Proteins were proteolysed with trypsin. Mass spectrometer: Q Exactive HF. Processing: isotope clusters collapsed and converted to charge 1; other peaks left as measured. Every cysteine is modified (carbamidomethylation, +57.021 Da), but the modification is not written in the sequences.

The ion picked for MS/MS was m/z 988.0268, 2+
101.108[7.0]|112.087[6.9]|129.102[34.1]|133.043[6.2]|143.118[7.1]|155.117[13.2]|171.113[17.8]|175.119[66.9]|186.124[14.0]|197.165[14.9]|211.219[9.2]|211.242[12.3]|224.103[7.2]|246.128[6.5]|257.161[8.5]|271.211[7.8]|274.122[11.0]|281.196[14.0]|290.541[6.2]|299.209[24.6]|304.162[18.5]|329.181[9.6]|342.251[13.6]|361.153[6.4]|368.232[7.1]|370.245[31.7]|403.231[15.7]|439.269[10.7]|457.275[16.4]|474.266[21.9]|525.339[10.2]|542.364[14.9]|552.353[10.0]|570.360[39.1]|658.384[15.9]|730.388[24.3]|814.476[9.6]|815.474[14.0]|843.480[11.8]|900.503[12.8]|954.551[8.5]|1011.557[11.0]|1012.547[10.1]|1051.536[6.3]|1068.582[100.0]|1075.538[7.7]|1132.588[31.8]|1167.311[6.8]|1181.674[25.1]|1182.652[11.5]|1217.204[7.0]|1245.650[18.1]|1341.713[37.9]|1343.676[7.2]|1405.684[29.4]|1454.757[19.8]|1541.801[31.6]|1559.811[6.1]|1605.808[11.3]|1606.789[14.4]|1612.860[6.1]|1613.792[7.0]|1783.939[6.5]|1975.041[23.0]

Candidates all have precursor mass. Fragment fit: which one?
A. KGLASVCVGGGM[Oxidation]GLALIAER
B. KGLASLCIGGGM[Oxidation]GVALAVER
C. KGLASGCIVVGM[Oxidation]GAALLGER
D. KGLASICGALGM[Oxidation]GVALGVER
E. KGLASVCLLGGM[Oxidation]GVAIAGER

Choice B (KGLASLCIGGGM[Oxidation]GVALAVER).

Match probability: 0.99
Fragment ions: a1+ 101.11, imm(R-NH3) 112.09, imm(C(cam)) 133.04, internal GL-CO 143.12, internal GL 171.11, y1+ 175.12, b2+ 186.12, internal LC-CO 246.13, a3+ 271.21, internal LC 274.12, b3-H2O+ 281.20, b3+ 299.21, y2+ 304.16, internal GLAS 329.18, a4+ 342.25, internal SLC 361.15, b4+ 370.25, y3+ 403.23, b5-H2O+ 439.27, b5+ 457.28, y4+ 474.27, a6+ 542.36, b6-H2O+ 552.35, b6+ 570.36, y6+ 658.38, b7+ 730.39, y8+ 814.48, b8+ 843.48, b9+ 900.50, y11-CH4SO+ 1011.56, y12-CH4SO+ 1068.58, y11+ 1075.54, y12+ 1132.59, y13+ 1245.65, y14+ 1405.68, y16-CH4SO+ 1541.80, y16+ 1605.81, b19-NH3+ 1783.94, prec+ 1975.04